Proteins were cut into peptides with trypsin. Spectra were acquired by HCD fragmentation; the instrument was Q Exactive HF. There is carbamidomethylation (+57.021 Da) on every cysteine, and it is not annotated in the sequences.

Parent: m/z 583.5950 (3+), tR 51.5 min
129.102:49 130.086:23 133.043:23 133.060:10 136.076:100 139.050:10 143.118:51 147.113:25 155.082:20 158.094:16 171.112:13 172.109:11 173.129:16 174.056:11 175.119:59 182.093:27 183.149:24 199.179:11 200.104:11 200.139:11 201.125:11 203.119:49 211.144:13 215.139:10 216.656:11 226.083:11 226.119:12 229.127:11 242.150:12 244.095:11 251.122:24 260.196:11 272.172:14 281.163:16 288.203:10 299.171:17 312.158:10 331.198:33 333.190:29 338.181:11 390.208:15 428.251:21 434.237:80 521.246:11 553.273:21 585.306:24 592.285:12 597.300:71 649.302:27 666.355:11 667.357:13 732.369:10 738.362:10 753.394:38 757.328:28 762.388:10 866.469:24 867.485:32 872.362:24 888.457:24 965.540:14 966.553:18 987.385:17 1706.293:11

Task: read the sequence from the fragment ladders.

Neutral precursor mass: 1747.763 Da, from m/z 583.5950 at charge 3+.

y ions: C-terminus first, starting mass water plus a proton (19.018):
y1 175.119: +156.101 = R
y3 333.190: +158.071 = perhaps A + S, or G + T (order unknown)
y4 434.237: +101.047 = T
y5 597.300: +163.063 = Y
y6 757.328: +160.028 = C(+57.02)
y7 872.362: +115.034 = D
y8 987.385: +115.023 = D
How far from the last y ion to MH+? 761.39 = a stretch of undetermined residues

For the b series, read from the N-terminus and start from a proton (1.007):
b(n) 521.246: +520.239 = a stretch of undetermined residues
b(n) 592.285: +71.039 = A
b(n) 649.302: +57.017 = G
b(n) 762.388: +113.086 = L/I

The steps fix [520.239 Da]AGLDDCYT[158.071 Da]R, where a mass stands for residues that they leave open. L stands for leucine or isoleucine, which have the same mass.

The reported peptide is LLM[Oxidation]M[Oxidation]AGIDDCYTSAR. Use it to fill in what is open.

Gap 520.239 -> LLM[Oxidation]M[Oxidation] (520.239)
Gap 158.071 -> SA (158.069)
The peptide's calculated mass is 1747.758 Da.

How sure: 0.99
Peak assignments: 133.04 [immonium C(cam)]; 136.08 [immonium Y]; 158.09 [y(1)-NH3]; 175.12 [y(1)]; 199.18 [a(2)]; 229.13 [y(2)-NH3]; 242.15 [int(AGI)]; 333.19 [y(3)]; 434.24 [y(4)]; 521.25 [b(4)]; 585.31 [b(6)-CH4SO]; 592.29 [b(5)]; 597.30 [y(5)]; 649.30 [b(6)]; 757.33 [y(6)]; 762.39 [b(7)]; 872.36 [y(7)]; 987.39 [y(8)]